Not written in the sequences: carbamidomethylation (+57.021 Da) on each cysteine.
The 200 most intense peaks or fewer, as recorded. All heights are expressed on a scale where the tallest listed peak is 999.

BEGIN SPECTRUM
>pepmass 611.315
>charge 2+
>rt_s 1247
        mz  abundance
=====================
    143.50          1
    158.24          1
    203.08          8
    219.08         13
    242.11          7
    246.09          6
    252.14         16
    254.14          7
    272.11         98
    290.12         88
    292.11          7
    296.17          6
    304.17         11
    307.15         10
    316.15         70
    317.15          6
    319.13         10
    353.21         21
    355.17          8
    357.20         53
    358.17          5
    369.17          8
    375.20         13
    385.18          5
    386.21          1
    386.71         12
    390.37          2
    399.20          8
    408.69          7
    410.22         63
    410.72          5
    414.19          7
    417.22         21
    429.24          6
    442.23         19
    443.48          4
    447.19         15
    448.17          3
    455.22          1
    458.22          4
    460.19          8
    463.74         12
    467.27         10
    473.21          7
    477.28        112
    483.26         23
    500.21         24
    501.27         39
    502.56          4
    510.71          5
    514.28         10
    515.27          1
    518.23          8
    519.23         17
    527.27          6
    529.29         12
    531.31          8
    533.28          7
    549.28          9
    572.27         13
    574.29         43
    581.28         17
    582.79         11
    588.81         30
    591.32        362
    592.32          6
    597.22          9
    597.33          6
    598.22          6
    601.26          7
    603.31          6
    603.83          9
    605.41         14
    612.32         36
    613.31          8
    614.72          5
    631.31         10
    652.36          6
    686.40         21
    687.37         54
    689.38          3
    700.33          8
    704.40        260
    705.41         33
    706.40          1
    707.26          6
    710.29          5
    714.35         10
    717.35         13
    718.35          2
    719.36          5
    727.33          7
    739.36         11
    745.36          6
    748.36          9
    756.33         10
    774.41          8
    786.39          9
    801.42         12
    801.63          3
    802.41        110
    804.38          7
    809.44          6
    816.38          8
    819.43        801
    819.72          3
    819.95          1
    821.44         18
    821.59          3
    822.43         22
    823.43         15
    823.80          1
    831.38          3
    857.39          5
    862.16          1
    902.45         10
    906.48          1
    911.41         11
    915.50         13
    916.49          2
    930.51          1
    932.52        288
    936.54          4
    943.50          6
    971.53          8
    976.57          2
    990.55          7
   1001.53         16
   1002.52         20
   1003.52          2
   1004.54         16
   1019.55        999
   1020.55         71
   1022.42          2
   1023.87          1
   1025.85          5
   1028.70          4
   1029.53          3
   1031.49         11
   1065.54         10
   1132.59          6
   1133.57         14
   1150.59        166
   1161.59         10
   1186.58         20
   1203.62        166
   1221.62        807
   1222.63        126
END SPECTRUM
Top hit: AMSIDINSSKR (prob. 0.99)
Mods: none; Calculated mass: 1220.6183 Da; Bonds covered: 7 of 10; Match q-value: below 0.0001; Source protein: Protein involved in gliding motility SprA (SAMN05444388_101261, A0A1M5G5I4); Protein positions: 1437-1447; Observed mass: 1220.615 Da
Ions assigned: 203.08 b2, 219.08 int MS, 272.11 b3-H2O, 290.12 b3, 296.17 y5²⁺, 385.18 b4-H2O, 410.22 y7²⁺, 410.72 y7²⁺ iso1, 447.19 int MSID, 477.28 y4, 501.27 y9-H2O²⁺, 518.23 b5, 574.29 y5-NH3, 591.32 y5, 592.32 y5 iso1, 603.31 a6, 631.31 b6, 686.40 y6-H2O, 704.40 y6, 745.36 b7, 801.42 y7-H2O, 802.41 y7-NH3, 819.43 y7, 932.52 y8, 1001.53 y9-H2O, 1002.52 y9-NH3, 1003.52 y9-NH3 iso1, 1019.55 y9, 1020.55 y9 iso1, 1132.59 y10-H2O, 1133.57 y10-NH3, 1150.59 y10, 1221.62 precursor, 1222.63 precursor iso1

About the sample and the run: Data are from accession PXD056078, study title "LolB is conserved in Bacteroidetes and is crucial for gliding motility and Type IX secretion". The sample was taken from Flavobacterium johnsoniae. The sample was digested using trypsin. The spectra were recorded on timsTOF Pro.